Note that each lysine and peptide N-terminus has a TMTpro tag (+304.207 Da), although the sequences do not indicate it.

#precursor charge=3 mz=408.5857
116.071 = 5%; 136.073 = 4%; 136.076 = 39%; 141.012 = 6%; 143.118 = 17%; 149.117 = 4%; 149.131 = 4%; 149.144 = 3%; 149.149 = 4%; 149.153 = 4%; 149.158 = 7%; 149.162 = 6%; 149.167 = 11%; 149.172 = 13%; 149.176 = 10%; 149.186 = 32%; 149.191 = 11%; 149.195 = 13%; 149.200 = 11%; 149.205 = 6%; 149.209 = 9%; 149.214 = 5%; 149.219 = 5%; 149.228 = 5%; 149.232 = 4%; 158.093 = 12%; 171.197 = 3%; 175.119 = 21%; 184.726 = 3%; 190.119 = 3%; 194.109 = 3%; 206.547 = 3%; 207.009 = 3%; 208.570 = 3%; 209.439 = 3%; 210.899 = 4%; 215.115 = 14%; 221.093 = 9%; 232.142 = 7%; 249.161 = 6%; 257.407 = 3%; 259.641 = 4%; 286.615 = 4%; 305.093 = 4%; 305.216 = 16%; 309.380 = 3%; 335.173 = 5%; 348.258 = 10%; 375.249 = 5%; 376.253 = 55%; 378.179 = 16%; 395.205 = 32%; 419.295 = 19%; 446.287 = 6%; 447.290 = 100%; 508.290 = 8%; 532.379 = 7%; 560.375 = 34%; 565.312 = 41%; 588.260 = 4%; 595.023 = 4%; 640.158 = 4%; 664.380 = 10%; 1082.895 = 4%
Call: AALVGIYGR - 0.99
Modified residues: only the fixed ones | Molecular formula: C50[13C]7H95N13[15N]2O14 | Theoretical neutral mass: 1222.7358 Da | Error: -0.5 ppm | Intensity explained: 61% | From protein: Teneurin-4 (Tenm4, Q3UHK6) | Location: 475-483 | Neutral mass: 1222.735 Da | Order not shown by the fragments: none
Fragment assignments: Y immonium 136.076 | y1-NH3 158.093 | y1 175.119 | y2-NH3 215.115 | internal-YG 221.093 | y2 232.142 | cleaved tag 305.216 | a1 348.258 | b1 376.253 | y3-NH3 378.179 | y3 395.205 | a2 419.295 | b2 447.290 | y4 508.290 | a3 532.379 | b3 560.375 | y5 565.312 | y6 664.380

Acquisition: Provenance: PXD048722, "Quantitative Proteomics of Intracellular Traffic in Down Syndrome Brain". The origin of the sample is Mus musculus. Experimental condition: strain: Ts65Dn x B6C3F1 offspring; material: cerebral cortex synaptic fraction; extract: Triton-insoluble synaptic fraction. The digest was prepared with trypsin. Run on Orbitrap Fusion.